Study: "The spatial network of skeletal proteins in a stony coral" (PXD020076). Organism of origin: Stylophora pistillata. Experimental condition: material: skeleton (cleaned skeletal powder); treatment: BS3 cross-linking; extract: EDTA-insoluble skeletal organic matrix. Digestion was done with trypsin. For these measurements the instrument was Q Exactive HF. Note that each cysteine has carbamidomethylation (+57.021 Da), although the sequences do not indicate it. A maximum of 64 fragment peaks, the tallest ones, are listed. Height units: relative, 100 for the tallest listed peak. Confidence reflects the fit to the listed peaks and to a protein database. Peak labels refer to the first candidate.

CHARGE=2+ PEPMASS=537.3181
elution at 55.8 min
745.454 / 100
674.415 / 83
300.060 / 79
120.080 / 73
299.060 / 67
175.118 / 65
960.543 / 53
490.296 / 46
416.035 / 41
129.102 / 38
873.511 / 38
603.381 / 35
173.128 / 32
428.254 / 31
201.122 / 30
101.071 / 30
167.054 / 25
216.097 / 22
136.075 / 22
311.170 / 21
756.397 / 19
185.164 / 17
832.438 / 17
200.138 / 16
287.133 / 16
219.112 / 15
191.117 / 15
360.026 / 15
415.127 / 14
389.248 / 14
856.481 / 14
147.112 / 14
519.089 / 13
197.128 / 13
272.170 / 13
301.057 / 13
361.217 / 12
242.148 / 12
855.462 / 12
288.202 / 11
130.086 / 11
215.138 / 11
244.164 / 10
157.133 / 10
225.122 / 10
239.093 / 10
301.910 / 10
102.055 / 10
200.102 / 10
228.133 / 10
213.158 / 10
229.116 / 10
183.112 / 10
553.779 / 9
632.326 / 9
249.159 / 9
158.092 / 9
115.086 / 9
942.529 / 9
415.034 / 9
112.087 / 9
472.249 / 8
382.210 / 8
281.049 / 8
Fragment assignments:
175.118 → y1 +R
288.202 → y2 +L
389.248 → y3 +T
490.296 → y4 +T
603.381 → y5 +L
674.415 → y6 +A
745.454 → y7 +A
873.511 → y8 +Q
960.543 → y9 +S
201.122 → b2 +IS
158.092 → y1-NH3
856.481 → y8-NH3
428.254 → y8-H2O^2+
942.529 → y9-H2O
183.112 → b2-H2O
311.170 → b3-H2O
382.210 → b4-H2O
173.128 → a2
197.128 → LT-H2O internal
200.102 → QA internal
215.138 → LT internal
216.097 → SQ internal
287.133 → SQA internal
101.071 → imm(Q)
112.087 → imm(R-NH3)
First choice: ISQAALTTLR
Probability correct: 99%
Next best: none found
PTMs: none
Molecular formula: C46H84N14O15
Calculated monoisotopic mass: 1072.6241 Da
Error: -2.2 ppm
Share of listed intensity explained: 50%
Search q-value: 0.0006
Residues whose order the peaks leave open: none